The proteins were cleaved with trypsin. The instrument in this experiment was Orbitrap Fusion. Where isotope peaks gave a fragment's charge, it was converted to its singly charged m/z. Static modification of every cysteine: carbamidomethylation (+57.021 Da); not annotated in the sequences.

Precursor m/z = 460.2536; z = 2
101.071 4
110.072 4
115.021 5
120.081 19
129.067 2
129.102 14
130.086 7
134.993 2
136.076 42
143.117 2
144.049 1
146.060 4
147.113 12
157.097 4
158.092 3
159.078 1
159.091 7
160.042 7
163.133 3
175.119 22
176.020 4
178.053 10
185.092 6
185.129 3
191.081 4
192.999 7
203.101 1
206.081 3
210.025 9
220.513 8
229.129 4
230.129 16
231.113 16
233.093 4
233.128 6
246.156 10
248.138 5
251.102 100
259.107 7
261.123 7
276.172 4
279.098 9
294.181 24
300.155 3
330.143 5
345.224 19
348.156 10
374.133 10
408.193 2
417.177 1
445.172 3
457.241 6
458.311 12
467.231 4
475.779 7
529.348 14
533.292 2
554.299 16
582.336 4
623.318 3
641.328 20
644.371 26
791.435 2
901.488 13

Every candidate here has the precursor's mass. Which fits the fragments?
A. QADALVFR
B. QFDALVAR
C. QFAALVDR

Answer: B (QFDALVAR).

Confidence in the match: near certain
Explained peaks:
mz,ion
101.07,a1
120.08,F immonium
158.09,y1-NH3
175.12,y1
229.13,y2-NH3
246.16,y2
248.14,a2
259.11,b2-NH3
300.16,internal DAL
345.22,y3
374.13,b3-NH3
445.17,b4-NH3
458.31,y4
529.35,y5
644.37,y6
791.44,y7